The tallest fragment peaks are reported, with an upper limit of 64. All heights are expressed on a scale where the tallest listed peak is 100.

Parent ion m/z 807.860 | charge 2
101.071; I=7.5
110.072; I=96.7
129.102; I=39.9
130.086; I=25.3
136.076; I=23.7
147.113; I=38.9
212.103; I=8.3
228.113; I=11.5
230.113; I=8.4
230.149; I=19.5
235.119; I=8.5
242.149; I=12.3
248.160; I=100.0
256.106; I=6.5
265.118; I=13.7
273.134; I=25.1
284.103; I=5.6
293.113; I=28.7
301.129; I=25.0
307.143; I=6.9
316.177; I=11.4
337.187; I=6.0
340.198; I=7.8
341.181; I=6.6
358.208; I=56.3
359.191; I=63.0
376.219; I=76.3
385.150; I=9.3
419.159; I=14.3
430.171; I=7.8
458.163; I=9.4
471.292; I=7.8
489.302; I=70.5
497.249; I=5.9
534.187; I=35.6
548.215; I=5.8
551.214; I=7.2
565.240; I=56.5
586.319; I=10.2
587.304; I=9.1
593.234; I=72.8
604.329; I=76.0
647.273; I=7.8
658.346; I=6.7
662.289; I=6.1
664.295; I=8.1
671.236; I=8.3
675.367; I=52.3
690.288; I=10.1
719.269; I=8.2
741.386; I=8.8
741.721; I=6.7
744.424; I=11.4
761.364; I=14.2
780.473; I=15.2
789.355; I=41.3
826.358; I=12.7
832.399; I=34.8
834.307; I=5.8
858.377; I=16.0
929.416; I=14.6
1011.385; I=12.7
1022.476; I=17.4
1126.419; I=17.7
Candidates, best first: {"YEYHPVC[+47.9847]ADLQTK": 0.90}
PTMs: trioxidation on C7; Theoretical neutral mass: 1613.7032 Da; Protein: MICOS complex subunit Mic19 (Chchd3, Q9CRB9); Location: 177-189
What each peak is: 248.160 -> y2, 110.072 -> immonium H, 376.219 -> y3, 604.329 -> y5, 593.234 -> b4, 489.302 -> y4, 359.191 -> y3-NH3, 565.240 -> a4, 358.208 -> y3-H2O, 675.367 -> y6, 789.355 -> b6, 129.102 -> y1-H2O, 147.113 -> y1, 534.187 -> internal-PVC[+47.9847]AD, 293.113 -> b2, 130.086 -> y1-NH3, 273.134 -> internal-YH-CO, 301.129 -> internal-YH, 136.076 -> immonium Y, 230.149 -> y2-H2O, 1126.419 -> b9, 1022.476 -> y9, 419.159 -> internal-PVC[+47.9847]A, 761.364 -> a6, 265.118 -> a2, 826.358 -> y7, 1011.385 -> b8, 242.149 -> internal-LQ, 586.319 -> y5-H2O, 690.288 -> b5, 587.304 -> y5-NH3, 235.119 -> internal-HP, 230.113 -> internal-QT, 212.103 -> internal-QT-H2O, 647.273 -> internal-PVC[+47.9847]ADL, 430.171 -> internal-EYH, 471.292 -> y4-H2O, 101.071 -> immonium Q, 658.346 -> y6-NH3, 662.289 -> a5, 497.249 -> internal-YHPV

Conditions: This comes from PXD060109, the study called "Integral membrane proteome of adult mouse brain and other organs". The sample material stems from Mus musculus. Recorded for this sample: genotype: wild type; material: forebrain; extract: integral membrane fraction (carbonate-extracted); time: adult. Enzyme used for proteolysis: trypsin.